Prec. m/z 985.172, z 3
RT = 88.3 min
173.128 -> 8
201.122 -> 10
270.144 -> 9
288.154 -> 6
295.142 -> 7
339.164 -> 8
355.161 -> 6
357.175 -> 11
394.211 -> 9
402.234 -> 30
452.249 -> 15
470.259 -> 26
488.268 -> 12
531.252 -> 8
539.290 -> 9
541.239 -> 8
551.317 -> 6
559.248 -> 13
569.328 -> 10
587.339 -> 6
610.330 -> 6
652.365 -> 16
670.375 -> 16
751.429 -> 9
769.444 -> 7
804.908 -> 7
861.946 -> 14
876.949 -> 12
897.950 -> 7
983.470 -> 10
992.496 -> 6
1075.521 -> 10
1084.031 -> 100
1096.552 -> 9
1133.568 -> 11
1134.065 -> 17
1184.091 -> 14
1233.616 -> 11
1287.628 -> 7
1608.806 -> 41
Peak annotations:
- y4, 402.23
- y5, 539.29
- y6, 610.33
- y9, 983.47
- y10, 1096.55
- y15, 1608.81
- y15^2, 804.91
- y16^2, 897.95
- y20^2, 1084.03
- y21^2, 1133.57
- y22^2, 1184.09
- y23^2, 1233.62
- b2, 201.12
- b3, 288.15
- b5, 488.27
- b6, 587.34
- y20-NH3^2, 1075.52
- b3-H2O, 270.14
- b4-H2O, 357.18
- b5-H2O, 470.26
- b6-H2O, 569.33
- b7-H2O, 670.38
- b8-H2O, 769.44
- a2, 173.13
- internal-PSSTW, 559.25
- y21^2 M+1, 1134.07
Proposed sequence: SLSSLVTVPSSTWPSQTVIC[Carbamidomethyl]NVAHPASK (fairly high)
Modifications: carbamidomethylation on C20 | Chemical formula: C129H209N35O42S | Theoretical neutral mass: 2952.5015 Da | Share of listed intensity explained: 76% | Cleavages seen: 13 of 27 | Residues whose order the peaks leave open: S1-L2, S4-L5, P9-T12, P14-V18, C20-V22, P25-K28

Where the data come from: Sampled organism(s): Homo sapiens. The study identifies proteins interacting with PTTG1 in the myeloma cell line IM-9. The sample: strain: IM-9; material: cells; genotype: overexpression of HA-PTTG1; treatment: anti-HA immunoprecipitation (bait HA-PTTG1); extract: anti-HA agarose immunoprecipitate, SDS-PAGE gel bands. Proteins were subjected to digestion with trypsin. Spectra were acquired by HCD fragmentation; the instrument was LTQ Orbitrap.